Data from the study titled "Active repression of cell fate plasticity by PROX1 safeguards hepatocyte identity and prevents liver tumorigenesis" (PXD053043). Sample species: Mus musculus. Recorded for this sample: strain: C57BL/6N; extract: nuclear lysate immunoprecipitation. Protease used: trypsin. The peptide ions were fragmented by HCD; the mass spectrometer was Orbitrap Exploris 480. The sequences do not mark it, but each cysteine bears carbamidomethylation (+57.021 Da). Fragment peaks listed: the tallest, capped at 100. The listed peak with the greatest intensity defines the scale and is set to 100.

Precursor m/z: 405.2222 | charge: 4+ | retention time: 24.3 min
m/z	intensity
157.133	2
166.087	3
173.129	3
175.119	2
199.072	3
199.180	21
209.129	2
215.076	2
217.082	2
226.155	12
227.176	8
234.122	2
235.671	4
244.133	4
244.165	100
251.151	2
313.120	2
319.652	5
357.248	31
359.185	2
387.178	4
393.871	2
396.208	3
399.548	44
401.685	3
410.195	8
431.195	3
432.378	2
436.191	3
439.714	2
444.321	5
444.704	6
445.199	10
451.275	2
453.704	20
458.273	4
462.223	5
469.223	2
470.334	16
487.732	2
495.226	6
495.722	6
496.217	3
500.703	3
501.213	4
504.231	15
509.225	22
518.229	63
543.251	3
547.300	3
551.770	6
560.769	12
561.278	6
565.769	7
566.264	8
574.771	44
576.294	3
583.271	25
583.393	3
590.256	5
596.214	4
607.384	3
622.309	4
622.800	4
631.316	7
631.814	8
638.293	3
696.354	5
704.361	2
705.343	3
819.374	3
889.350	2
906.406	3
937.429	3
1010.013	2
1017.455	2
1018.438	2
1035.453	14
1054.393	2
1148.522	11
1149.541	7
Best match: KYFHENSELLIPK 99%
Modified residues: none; Molecular formula: C76H116N18O21; Source protein: Low affinity immunoglobulin gamma Fc region receptor III-A (Fcgr4, A0A0B4J1G0); Species: Mus musculus
Matched peaks: 199.072 is int(SE-H2O) | 199.180 is int(LL-CO) | 217.082 is int(SE) | 226.155 is y_2-H2O | 227.176 is int(LL) | 235.671 is y_4^2 | 244.165 is y_2 | 357.248 is y_3 | 401.685 is b_6-NH3^2 | 410.195 is b_6^2 | 444.704 is b_7-H2O^2 | 445.199 is b_7-NH3^2 | 453.704 is b_7^2 | 470.334 is y_4 | 509.225 is b_8-H2O^2 | 518.229 is b_8^2 | 565.769 is b_9-H2O^2 | 566.264 is b_9-NH3^2 | 574.771 is b_9^2 | 576.294 is b_4 | 622.309 is b_10-H2O^2 | 622.800 is b_10-NH3^2 | 631.316 is b_10^2 | 631.814 is b_10^2 isotope | 705.343 is b_5 | 819.374 is b_6 | 906.406 is b_7 | 1017.455 is b_8-H2O | 1018.438 is b_8-NH3 | 1035.453 is b_8 | 1148.522 is b_9